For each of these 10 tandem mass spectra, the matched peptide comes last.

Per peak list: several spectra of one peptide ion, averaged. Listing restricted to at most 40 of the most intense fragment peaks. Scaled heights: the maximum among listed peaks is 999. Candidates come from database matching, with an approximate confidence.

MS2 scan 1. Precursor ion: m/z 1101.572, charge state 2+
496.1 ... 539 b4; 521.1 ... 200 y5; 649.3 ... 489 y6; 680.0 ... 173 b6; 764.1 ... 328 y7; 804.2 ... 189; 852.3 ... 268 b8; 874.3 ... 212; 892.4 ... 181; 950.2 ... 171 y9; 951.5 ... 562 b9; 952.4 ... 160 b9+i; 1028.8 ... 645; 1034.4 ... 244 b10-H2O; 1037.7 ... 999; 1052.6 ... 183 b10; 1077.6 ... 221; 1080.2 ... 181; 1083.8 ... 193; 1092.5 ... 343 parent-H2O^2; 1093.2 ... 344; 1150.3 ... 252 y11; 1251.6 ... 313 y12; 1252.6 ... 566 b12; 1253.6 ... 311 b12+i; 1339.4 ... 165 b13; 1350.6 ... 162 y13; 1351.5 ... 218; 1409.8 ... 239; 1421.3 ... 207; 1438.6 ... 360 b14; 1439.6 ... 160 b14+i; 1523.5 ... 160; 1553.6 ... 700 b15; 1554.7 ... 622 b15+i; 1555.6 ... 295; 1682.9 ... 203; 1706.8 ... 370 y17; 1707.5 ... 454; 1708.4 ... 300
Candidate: RSHDALTAVTSLSVDKTSGEK (0.99)
Residues whose order the peaks leave open: R1-D4, A5-L6, T7-A8, S11-L12, T17-K21

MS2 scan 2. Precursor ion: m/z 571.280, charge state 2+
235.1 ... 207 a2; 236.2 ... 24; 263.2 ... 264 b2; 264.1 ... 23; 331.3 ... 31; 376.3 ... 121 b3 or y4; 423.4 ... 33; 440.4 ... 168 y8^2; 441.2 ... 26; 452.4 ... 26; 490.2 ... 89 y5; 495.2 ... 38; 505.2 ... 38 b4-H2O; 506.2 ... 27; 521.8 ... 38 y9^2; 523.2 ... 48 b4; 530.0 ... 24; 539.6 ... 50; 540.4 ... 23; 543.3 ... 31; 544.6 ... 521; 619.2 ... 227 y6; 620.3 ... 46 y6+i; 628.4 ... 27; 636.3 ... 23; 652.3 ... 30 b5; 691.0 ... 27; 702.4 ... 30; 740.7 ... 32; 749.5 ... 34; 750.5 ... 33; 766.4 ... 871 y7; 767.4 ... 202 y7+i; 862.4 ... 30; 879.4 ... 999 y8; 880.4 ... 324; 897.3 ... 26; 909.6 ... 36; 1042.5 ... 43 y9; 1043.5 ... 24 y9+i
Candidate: VYIFENGGDK (0.99)
Residues whose order the peaks leave open: N6-K10

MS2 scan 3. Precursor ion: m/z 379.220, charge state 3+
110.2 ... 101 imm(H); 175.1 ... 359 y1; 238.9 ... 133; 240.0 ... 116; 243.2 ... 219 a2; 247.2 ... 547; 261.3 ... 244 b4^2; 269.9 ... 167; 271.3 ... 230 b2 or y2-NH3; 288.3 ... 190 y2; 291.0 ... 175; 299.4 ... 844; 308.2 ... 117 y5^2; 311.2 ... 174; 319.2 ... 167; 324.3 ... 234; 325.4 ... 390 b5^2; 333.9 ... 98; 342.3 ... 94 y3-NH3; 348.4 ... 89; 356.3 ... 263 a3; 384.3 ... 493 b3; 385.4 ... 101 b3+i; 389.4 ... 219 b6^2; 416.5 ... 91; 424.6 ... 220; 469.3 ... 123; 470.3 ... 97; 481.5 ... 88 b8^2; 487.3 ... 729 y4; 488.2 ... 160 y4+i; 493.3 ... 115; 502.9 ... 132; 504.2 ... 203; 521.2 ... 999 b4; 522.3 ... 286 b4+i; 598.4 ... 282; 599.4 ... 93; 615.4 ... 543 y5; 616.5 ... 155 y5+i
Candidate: RNIHQQALR (0.99)
Residues whose order the peaks leave open: R1-I3

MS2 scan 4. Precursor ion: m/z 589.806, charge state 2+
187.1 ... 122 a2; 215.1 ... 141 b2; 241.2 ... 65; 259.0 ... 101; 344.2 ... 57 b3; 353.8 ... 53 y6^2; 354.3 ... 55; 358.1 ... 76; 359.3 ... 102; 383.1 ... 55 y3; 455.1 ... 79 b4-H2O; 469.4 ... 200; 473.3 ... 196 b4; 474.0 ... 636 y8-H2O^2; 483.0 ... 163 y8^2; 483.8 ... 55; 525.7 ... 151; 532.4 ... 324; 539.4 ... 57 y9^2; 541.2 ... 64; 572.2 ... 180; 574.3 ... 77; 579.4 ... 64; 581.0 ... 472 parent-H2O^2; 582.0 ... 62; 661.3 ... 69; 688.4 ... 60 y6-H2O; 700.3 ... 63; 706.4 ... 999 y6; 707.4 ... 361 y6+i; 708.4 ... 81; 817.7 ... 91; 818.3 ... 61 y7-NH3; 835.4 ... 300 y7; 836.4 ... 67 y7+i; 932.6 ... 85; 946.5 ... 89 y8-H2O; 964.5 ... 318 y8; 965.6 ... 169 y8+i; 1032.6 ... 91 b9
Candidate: TLEEPPEHVK (0.99)
Residues whose order the peaks leave open: P5-E7, H8-V9

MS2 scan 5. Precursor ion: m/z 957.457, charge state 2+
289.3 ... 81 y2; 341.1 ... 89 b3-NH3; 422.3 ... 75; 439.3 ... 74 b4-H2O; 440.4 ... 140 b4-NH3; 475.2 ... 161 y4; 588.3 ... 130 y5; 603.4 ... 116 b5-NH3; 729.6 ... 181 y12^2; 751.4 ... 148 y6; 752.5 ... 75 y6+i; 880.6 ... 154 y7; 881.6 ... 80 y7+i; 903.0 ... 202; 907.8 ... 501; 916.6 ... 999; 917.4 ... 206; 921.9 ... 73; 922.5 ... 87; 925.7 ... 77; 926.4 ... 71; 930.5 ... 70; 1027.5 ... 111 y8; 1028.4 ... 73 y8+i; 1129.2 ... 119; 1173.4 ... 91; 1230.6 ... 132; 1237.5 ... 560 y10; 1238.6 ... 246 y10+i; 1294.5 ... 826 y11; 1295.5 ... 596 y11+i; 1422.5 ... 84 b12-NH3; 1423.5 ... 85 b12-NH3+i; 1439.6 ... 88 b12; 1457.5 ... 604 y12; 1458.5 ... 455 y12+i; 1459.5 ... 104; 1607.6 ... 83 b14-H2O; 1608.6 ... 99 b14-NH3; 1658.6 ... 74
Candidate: QQTVYGPLM[+15.9949]EYIADNR (0.99)
Residues whose order the peaks leave open: Q1-V4, P7-L8, A13-D14, N15-R16

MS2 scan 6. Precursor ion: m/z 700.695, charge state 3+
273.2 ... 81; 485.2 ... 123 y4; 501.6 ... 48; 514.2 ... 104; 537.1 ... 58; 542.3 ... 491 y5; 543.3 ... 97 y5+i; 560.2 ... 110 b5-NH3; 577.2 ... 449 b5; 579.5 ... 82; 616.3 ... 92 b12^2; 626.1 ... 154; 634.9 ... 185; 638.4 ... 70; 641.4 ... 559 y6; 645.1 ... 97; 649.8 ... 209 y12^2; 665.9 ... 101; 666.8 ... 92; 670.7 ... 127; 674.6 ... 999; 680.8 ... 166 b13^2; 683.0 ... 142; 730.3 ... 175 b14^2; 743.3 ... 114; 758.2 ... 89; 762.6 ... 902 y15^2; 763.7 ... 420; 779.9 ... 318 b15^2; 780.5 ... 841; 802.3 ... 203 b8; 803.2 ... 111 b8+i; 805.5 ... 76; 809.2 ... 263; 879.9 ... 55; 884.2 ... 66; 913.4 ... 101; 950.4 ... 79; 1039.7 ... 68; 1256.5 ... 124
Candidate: VMQAFPGAFPNAEVVGNPVR (0.90)
Residues whose order the peaks leave open: V1-F5, P6-A8, F9-A12, N17-R20

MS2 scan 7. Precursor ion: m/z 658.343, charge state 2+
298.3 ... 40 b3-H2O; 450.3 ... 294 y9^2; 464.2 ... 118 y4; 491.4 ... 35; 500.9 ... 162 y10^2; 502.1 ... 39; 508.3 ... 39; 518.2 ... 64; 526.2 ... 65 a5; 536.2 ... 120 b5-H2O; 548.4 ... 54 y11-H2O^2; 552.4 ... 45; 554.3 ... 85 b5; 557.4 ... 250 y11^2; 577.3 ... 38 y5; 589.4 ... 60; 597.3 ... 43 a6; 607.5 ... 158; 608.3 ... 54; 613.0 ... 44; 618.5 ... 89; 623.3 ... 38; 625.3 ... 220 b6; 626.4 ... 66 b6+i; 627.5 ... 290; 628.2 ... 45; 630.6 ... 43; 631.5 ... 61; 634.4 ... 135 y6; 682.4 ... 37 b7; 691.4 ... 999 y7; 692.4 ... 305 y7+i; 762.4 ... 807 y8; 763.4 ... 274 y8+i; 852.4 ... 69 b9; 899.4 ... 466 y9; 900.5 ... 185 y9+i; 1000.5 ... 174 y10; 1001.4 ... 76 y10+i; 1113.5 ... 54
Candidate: TTLTHAGGITGMR (0.99)
Residues whose order the peaks leave open: T10-R13

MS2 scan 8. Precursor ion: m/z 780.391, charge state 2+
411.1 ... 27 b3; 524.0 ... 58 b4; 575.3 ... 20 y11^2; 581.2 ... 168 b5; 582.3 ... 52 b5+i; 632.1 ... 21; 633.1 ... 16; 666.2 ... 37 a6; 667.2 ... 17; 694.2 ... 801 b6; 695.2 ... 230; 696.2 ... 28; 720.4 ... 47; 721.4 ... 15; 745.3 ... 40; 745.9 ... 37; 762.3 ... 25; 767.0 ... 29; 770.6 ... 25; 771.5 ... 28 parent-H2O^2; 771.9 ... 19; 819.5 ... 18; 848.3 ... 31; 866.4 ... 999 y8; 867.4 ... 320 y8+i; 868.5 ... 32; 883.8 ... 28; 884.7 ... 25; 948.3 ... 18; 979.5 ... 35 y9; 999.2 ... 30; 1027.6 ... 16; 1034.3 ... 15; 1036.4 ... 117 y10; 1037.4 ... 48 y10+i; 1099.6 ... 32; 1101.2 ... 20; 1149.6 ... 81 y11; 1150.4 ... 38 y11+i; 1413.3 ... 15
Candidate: Q[-17.0265]WILGLPGDATDYK (0.99)
Residues whose order the peaks leave open: Q1-I3, P7-K14

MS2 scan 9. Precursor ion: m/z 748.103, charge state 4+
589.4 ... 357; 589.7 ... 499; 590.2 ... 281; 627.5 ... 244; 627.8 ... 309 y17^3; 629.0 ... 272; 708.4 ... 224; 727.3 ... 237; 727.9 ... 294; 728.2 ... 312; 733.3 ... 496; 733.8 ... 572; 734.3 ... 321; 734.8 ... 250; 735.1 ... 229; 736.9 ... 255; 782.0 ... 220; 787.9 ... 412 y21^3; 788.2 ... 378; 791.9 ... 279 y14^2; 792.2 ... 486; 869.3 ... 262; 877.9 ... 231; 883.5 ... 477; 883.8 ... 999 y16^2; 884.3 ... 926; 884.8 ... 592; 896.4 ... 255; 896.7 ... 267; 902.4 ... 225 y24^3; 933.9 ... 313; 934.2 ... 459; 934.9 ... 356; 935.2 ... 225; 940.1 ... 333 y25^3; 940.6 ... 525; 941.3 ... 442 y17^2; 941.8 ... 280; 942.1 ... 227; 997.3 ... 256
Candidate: TALTELYGMENPSSQPMAELWMGAHPK (0.90)
Residues whose order the peaks leave open: T1-A2, T4-L6, Y7-E10, P12-S13, S14-K27

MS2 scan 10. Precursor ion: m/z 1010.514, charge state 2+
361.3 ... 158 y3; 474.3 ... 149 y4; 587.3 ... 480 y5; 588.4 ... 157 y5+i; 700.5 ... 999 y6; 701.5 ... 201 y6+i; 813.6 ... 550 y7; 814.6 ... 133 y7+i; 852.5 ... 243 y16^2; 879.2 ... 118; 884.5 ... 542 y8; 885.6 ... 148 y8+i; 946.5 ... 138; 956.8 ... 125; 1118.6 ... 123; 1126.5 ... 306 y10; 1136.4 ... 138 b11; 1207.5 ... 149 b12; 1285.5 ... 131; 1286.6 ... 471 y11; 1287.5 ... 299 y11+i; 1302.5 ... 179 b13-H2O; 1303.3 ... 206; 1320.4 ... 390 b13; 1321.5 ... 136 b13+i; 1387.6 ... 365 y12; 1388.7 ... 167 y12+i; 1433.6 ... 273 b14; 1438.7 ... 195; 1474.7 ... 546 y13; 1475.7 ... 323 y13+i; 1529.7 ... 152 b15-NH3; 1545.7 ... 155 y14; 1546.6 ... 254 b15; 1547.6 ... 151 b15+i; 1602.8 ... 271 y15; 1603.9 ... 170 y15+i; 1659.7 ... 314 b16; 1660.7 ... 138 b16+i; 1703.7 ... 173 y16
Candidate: NMATGASTC[+57.0215]ELAILLIDAR (0.99)
Residues whose order the peaks leave open: N1-A3, E10-L11, D17-R19

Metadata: The sample originates from Escherichia coli. Which fragmentation method? CID. Fragments were measured at unit resolution, so match them within 0.5 m/z.